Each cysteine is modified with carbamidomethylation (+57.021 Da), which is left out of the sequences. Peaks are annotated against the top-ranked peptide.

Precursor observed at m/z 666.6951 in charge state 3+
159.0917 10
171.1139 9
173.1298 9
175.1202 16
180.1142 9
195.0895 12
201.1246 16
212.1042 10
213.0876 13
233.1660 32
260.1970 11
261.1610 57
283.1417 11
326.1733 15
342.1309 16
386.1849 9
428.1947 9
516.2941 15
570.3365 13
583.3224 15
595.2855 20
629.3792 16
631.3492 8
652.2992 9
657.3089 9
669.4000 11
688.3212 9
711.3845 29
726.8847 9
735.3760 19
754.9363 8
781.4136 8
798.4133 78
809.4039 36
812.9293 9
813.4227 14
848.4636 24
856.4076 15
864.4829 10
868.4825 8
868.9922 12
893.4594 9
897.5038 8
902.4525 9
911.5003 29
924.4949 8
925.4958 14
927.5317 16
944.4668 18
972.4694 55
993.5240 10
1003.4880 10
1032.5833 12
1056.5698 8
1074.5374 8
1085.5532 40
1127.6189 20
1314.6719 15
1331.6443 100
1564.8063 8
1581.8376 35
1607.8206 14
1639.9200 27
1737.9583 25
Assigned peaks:
* 260.20 = y_2+ +LK
* 570.34 = y_4+ +FY
* 669.40 = y_5+ +V
* 927.53 = y_7+ +SK(+43.01)
* 1056.57 = y_8+ +E
* 1127.62 = y_9+ +A
* 812.93 = y_14++
* 261.16 = b_2+ +FL
* 1607.82 = y_14-NH3+
* 924.49 = b_9-H2O+
* 925.50 = b_9-NH3+
* 233.17 = a_2+
Peptide candidates:
* FLIPNASQAESK(+43.01)VFYLK (confidence 90%)
Formula: C94H144N22O26
Calculated mass: 1997.0622 Da
Cleavages seen: 8 of 16
Order taken from the database: F1-L2, P4-Q8, S11-K12, F14-Y15, L16-K17

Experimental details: The analysed material came from Homo sapiens. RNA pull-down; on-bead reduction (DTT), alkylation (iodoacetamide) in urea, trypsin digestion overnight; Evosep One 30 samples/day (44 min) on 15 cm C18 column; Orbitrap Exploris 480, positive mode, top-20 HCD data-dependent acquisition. The protein sample was treated with trypsin for digestion. Spectrometer: Orbitrap Exploris 480. Fragment m/z values are singly charged equivalents where a charge could be assigned, and as recorded otherwise.